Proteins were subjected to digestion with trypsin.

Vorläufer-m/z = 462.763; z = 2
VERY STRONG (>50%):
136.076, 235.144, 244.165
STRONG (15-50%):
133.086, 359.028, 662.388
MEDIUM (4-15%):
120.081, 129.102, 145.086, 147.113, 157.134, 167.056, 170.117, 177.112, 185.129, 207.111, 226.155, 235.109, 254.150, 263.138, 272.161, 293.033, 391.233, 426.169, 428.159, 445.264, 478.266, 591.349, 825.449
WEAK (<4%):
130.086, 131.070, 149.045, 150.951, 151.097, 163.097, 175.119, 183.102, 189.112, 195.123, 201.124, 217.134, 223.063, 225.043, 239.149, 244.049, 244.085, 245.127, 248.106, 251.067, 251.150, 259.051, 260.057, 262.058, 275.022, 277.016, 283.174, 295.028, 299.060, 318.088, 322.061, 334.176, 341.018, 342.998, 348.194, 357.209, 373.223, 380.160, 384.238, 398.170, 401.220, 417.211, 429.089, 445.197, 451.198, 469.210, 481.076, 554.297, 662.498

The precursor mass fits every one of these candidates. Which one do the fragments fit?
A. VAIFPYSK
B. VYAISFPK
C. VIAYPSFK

The answer is VYAISFPK, option B.

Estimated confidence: 0.99
Annotation:
* 120.081 = F immonium
* 129.102 = y1-H2O
* 130.086 = y1-NH3
* 136.076 = Y immonium
* 147.113 = y1
* 157.134 = internal-AI-CO
* 185.129 = internal-AI
* 201.124 = internal-IS
* 207.111 = internal-YA-CO
* 226.155 = y2-H2O
* 235.109 = internal-YA
* 235.144 = a2
* 244.165 = y2
* 245.127 = b2-H2O
* 254.150 = internal-AIS-H2O
* 263.138 = b2
* 272.161 = internal-AIS
* 334.176 = b3
* 348.194 = internal-YAI
* 373.223 = y3-H2O
* 391.233 = y3
* 478.266 = y4
* 591.349 = y5
* 662.388 = y6
* 825.449 = y7